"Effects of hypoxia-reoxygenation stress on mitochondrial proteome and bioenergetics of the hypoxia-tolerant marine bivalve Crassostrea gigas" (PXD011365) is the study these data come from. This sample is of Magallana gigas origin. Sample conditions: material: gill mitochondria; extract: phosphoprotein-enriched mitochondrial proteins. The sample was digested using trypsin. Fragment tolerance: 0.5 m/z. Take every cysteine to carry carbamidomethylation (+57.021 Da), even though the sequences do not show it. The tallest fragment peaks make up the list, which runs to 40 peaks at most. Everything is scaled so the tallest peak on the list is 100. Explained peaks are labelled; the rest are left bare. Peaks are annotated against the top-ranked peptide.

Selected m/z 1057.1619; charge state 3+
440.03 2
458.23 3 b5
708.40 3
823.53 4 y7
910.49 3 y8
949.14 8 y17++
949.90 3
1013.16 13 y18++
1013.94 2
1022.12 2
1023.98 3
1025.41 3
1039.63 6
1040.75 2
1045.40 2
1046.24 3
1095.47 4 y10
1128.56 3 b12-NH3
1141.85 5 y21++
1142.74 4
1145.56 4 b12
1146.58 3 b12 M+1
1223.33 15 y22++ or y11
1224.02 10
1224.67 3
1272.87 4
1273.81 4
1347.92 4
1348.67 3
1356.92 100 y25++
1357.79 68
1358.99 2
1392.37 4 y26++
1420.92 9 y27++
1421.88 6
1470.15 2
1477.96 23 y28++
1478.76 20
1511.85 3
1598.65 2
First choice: SQNGAPAVYSAVKPSDSWTQANSPTGYEEK (0.99)
Chemical formula: C137H205N37O50
Calculated monoisotopic mass: 3168.4636 Da
Share of listed intensity explained: 54%
Bonds covered: 10 of 29
Precursor neutral mass: 3168.464 Da